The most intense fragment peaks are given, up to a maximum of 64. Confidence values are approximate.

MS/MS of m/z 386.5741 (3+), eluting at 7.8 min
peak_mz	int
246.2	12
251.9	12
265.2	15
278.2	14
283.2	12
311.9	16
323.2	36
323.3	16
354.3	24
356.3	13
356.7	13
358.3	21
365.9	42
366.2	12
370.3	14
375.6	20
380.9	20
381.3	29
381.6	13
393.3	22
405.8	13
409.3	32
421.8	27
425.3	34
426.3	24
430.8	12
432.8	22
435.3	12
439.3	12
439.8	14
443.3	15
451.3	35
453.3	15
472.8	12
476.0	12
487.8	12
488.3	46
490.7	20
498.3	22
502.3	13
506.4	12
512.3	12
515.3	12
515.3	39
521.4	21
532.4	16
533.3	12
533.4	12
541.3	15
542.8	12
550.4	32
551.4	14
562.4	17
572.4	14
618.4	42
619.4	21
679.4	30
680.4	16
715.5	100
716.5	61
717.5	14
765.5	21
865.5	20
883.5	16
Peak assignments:
ion	m/z
y2	265.2
y6++	358.3
prec-H2O+++	380.9
y3	393.3
b4-H2O	425.3
b4	443.3
y9++	515.3
y4	521.4
y5	618.4
y5 iso1	619.4
y6	715.5
y6 iso1	716.5
b7	765.5
Peptide matches:
1) KGKEPPKKVF: near certain
Chemical formula: C55H92N14O13; Monoisotopic mass: 1156.6968 Da; Share of listed intensity explained: 32%

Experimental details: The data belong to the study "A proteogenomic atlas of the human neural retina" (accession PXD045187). Organism of origin: Homo sapiens. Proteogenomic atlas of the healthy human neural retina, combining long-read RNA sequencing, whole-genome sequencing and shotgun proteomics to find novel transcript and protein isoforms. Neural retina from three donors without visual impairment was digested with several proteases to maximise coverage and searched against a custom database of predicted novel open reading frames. The sample: material: neural retina; clinical group: healthy (no visual impairment). The enzyme used for digestion was chymotrypsin. Measurements were performed with timsTOF Pro 2 as the instrument. The fragment scans are low resolution (about ±0.5 m/z).